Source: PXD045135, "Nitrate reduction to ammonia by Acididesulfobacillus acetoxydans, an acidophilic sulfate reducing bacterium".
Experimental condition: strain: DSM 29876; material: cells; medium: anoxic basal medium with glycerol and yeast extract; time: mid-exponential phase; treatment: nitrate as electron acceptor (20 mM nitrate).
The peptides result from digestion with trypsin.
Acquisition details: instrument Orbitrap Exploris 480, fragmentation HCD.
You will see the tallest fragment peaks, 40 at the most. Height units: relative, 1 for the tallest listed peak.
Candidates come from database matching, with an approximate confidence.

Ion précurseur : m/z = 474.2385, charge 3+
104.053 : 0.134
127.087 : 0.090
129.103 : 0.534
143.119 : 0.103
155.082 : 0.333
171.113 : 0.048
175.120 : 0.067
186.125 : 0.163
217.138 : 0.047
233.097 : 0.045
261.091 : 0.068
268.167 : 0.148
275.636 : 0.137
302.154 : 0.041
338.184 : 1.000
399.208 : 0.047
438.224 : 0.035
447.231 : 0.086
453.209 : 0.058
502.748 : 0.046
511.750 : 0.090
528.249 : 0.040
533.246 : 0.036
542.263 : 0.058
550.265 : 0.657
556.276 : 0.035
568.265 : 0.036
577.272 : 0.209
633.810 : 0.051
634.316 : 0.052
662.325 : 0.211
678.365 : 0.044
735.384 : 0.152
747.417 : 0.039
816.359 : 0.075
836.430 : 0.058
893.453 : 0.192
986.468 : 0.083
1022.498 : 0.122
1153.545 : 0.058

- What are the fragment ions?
  y1 at 175.120, y2 at 338.184, y3 at 453.209, y4 at 550.265, y4²⁺ at 275.636, y5 at 678.365, y6 at 735.384, y7 at 836.430, y8 at 893.453, y8²⁺ at 447.231, y9 at 1022.498, y9²⁺ at 511.750, y10 at 1153.545, y10²⁺ at 577.272, y11²⁺ at 633.810, y12²⁺ at 662.325, b2 at 155.082, b3 at 268.167, b4 at 399.208, b5 at 528.249, b11²⁺ at 542.263, y8-H2O²⁺ at 438.224, y9-H2O²⁺ at 502.748, y10-H2O²⁺ at 568.265, a2 at 127.087, int(GI-CO) at 143.119, int(GI) at 171.113, int(GK) at 186.125, int(ME-CO) at 233.097, int(ME) at 261.091, int(GIM) at 302.154, M immonium at 104.053, y11²⁺ 13C at 634.316

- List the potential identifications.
  PGIMEGTGKPDYR, 0.99

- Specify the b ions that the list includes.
  b2, b3, b4, b5 and b11.

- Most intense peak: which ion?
  m/z 338.184 is assigned as y2, that is, the last 2 residues (YR), charge 1+.